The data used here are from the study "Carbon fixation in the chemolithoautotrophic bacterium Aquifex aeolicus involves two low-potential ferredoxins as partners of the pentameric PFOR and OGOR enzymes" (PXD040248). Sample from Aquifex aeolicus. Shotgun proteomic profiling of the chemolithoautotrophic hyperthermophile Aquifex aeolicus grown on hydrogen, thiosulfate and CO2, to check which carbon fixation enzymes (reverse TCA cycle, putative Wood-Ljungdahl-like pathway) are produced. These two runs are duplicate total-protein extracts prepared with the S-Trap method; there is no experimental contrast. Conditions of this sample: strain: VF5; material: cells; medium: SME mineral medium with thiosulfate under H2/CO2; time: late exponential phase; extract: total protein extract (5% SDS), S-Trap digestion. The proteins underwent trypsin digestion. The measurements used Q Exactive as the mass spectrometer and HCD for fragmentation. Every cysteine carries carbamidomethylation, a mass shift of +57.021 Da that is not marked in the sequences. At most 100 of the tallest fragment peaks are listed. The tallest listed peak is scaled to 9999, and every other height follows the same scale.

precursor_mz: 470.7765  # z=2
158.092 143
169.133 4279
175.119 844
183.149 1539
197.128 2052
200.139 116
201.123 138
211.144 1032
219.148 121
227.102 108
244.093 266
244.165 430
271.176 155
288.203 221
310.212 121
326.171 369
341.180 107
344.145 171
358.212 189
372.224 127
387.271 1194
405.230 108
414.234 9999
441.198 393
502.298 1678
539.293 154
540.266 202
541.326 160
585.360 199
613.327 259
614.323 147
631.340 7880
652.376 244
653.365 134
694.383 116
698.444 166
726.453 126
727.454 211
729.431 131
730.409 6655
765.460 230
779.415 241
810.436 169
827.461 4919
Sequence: IPVEDVIR
Match probability: 99%
Modified residues: none
Elemental formula: C42H73N11O13
Calculated monoisotopic mass: 939.5389 Da
Matched intensity: 92%
Backbone bonds with an ion: 7 of 7
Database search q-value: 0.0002
Protein: Nitrogen regulatory protein P-II (glnB, O66513)
Taxon: Aquifex aeolicus
Identified fragments:
158.092  y1-NH3+
169.133  int PV-CO
175.119  y1+
183.149  a2+
197.128  int PV
211.144  b2+
271.176  y2-NH3+
288.203  y2+
310.212  b3+
326.171  int PVE
344.145  int VED
387.271  y3+
405.230  y7-H2O++
414.234  y7++
441.198  int PVED
502.298  y4+
540.266  int PVEDV
613.327  y5-H2O+
631.340  y5+
730.409  y6+
810.436  y7-NH3+
827.461  y7+